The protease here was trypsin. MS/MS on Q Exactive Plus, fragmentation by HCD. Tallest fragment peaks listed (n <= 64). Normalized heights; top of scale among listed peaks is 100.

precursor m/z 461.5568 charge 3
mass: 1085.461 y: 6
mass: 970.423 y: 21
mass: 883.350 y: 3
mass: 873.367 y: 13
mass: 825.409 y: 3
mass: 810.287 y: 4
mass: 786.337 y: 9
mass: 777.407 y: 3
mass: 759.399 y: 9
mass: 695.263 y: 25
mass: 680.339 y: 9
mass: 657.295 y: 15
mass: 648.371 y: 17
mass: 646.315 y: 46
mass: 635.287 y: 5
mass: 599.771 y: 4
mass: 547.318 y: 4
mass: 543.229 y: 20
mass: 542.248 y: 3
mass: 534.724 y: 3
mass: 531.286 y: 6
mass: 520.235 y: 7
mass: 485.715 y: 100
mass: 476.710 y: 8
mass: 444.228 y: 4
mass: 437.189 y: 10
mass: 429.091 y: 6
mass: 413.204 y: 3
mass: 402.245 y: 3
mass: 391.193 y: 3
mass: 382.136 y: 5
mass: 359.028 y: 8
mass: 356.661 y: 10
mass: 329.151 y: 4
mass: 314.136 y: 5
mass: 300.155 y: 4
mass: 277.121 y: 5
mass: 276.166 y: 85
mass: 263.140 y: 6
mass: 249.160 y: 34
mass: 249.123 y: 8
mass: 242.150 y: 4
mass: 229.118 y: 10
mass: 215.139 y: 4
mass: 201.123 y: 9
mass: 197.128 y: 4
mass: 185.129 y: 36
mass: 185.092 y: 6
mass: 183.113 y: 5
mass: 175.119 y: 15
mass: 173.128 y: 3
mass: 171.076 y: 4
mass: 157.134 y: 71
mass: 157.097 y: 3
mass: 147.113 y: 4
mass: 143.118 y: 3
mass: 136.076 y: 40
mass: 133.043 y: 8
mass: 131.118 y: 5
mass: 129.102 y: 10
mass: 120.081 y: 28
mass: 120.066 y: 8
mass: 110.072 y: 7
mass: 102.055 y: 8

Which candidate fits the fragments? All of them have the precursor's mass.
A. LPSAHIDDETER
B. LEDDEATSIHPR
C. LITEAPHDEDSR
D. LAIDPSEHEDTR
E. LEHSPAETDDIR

The answer is LAIDPSEHEDTR, option D.

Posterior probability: 99%
Fragment ions:
y8++	485.715
y2	276.166
a2	157.134
b2	185.129
int PSEHED	695.263
y8	970.423
y9++	543.229
y1	175.119
y5	657.295
y7	873.367
y7++	437.189
int ID	229.118
int ID-CO	201.123
y6	786.337
imm(E)	102.055
y8-H2O++	476.710
imm(H)	110.072
y4	520.235
int PS	185.092
int HED	382.136
int PSE	314.136
y11++	635.287
int AID	300.155
y5++	329.151
y10++	599.771
int IDPS	413.204
int PS-CO	157.097
y3	391.193